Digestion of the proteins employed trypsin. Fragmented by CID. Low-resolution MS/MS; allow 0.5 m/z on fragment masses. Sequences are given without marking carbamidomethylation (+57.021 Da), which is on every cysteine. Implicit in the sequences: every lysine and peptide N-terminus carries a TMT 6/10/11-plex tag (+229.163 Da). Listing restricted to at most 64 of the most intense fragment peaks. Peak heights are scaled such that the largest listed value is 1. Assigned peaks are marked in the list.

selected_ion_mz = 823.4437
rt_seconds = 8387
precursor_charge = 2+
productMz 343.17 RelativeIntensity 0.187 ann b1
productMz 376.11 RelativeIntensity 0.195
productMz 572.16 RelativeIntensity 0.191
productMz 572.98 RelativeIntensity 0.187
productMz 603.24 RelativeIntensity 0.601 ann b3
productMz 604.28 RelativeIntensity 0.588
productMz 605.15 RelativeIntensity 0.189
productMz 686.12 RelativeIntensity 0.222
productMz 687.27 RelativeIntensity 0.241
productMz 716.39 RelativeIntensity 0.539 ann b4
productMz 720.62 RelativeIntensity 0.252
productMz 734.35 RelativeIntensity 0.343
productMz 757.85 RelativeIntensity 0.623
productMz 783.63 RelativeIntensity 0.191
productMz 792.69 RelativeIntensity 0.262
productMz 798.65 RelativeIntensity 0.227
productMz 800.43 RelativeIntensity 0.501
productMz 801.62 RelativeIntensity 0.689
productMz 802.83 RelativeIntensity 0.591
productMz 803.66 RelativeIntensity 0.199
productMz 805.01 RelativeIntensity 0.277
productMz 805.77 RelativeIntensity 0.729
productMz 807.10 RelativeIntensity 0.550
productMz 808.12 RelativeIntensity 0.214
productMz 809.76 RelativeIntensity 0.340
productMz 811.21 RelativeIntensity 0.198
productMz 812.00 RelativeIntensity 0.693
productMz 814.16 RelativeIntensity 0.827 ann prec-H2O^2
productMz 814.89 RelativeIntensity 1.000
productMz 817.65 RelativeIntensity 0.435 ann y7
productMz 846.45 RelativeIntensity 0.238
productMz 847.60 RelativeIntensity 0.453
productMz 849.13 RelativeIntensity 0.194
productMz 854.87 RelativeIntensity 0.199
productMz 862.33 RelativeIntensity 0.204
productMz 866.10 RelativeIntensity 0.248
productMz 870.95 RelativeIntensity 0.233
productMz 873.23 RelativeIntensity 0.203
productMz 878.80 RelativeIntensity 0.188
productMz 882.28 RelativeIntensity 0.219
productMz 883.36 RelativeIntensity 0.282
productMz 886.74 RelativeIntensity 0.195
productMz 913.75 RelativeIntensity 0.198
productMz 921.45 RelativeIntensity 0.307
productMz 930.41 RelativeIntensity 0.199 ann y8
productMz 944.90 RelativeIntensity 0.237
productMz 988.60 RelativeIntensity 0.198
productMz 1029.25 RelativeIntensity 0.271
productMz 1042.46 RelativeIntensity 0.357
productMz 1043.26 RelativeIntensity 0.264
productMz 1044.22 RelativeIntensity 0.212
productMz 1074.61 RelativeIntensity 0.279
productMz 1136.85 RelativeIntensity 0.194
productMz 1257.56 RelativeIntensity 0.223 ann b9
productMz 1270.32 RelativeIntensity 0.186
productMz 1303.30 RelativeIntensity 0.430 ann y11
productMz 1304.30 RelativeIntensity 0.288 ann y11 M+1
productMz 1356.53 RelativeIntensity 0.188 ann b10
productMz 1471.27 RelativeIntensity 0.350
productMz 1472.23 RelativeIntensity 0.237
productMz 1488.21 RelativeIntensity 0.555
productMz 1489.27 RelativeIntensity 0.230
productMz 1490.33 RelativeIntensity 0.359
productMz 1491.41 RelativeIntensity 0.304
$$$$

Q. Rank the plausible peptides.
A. IMELLGQNEVDR
Match confidence: 99%

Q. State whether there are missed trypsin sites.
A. Missed sites: 0.

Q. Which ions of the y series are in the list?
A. y7, y8 and y11.

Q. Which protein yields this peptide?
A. Uridine-cytidine kinase 1 (Uck1, P52623, Mus musculus), residues 43 to 54.